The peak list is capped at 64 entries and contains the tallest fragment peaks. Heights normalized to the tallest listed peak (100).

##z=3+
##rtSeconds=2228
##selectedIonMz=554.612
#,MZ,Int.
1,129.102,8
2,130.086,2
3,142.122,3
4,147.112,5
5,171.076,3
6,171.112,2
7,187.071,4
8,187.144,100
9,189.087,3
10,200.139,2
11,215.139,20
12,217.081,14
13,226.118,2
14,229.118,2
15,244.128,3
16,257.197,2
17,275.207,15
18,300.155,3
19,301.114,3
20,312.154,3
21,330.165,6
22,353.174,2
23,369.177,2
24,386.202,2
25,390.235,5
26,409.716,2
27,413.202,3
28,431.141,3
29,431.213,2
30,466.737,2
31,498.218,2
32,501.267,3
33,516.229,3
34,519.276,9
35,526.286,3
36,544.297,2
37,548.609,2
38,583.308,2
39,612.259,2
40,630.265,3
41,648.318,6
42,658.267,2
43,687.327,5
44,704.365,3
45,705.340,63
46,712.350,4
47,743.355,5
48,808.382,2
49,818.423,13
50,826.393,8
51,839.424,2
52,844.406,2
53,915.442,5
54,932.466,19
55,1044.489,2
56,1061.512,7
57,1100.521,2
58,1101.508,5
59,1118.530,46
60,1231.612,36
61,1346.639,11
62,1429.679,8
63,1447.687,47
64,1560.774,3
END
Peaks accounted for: 147.112 (y1 +K), 275.207 (y2 +K), 390.235 (y3 +D), 519.276 (y4 +E), 648.318 (y5 +E), 705.340 (y6 +G), 353.174 (y6++), 818.423 (y7 +I), 409.716 (y7++), 932.466 (y8 +N), 466.737 (y8++), 1061.512 (y9 +E), 1118.530 (y10 +G), 1231.612 (y11 +L), 1346.639 (y12 +D), 1447.687 (y13 +T), 1560.774 (y14 +L), 215.139 (b2 +TL), 431.213 (b4 +TD), 544.297 (b5 +L), 844.406 (b8 +GEN), 129.102 (y1-H2O), 130.086 (y1-NH3), 257.197 (y2-H2O), 501.267 (y4-H2O), 687.327 (y6-H2O), 915.442 (y8-NH3), 1044.489 (y9-NH3), 1100.521 (y10-H2O), 1101.508 (y10-NH3), 1429.679 (y13-H2O), 413.202 (b4-H2O), 526.286 (b5-H2O), 583.308 (b6-H2O), 712.350 (b7-H2O), 826.393 (b8-H2O), 187.144 (a2), 548.609 (p-H2O+++), 171.112 (int(LG)), 187.071 (int(GE)), 189.087 (int(TD-CO)), 217.081 (int(TD)), 229.118 (int(DL)), 244.128 (int(DK)), 300.155 (int(LGE)), 301.114 (int(GEN)), 312.154 (int(LTD-H2O)), 330.165 (int(LTD)), 431.141 (int(GEED))
Best candidate: TLTDLGENIGEEDKK
Confidence: 99%
Modified residues: none | Calculated mass: 1660.8156 Da | Share of listed intensity explained: 93% | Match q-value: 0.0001 | Protein: Chaperone protein DnaK (dnaK, P45554) | Location: 519-533 | Protein's organism: Staphylococcus aureus | Order not fixed by the main ion series: none

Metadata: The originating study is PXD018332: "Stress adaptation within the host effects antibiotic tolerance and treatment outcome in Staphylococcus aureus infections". In terms of species, the sample is from Staphylococcus aureus. Sample conditions: extract: insoluble protein fraction, trypsin digest. The proteins underwent trypsin digestion. Recorded on Q Exactive.